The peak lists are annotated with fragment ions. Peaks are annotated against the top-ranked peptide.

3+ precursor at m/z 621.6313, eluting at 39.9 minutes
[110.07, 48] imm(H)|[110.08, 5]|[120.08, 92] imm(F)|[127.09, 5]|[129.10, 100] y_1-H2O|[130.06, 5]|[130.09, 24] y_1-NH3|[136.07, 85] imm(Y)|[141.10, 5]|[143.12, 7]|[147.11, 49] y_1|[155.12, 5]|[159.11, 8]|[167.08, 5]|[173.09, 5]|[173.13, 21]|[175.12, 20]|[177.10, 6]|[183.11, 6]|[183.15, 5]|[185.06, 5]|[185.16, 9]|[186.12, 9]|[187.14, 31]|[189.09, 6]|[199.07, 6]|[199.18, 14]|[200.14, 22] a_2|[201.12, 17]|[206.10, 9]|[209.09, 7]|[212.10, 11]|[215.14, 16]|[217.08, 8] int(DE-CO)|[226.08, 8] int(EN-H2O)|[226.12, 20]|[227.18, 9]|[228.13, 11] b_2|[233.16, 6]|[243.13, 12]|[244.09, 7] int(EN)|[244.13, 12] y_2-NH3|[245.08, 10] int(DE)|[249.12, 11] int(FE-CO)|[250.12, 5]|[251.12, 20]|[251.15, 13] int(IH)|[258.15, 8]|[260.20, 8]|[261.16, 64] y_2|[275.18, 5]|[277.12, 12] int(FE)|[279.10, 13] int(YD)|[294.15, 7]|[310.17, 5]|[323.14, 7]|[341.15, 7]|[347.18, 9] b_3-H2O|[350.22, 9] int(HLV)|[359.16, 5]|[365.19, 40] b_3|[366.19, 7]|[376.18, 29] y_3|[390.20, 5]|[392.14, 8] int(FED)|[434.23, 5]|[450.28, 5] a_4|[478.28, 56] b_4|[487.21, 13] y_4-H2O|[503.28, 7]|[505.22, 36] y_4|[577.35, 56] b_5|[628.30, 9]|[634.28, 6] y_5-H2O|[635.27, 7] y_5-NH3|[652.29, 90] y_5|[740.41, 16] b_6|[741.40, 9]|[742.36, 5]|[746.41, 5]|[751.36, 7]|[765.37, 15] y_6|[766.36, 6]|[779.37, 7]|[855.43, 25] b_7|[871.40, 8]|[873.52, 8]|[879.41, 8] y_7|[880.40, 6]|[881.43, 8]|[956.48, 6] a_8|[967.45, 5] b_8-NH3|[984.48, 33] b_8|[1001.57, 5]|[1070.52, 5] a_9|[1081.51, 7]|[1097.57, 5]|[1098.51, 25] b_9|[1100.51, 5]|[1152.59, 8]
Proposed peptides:
1. NIHLVYDENIFEDNK - near certain, 99%
Mods: none | Theoretical neutral mass: 1861.8846 Da | Intensity explained: 68% | Bond coverage: 13 of 14 | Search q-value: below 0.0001 | Order taken from the database: N1-I2

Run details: The protease used was trypsin. Instrument: Orbitrap Exploris 480; fragmentation: HCD.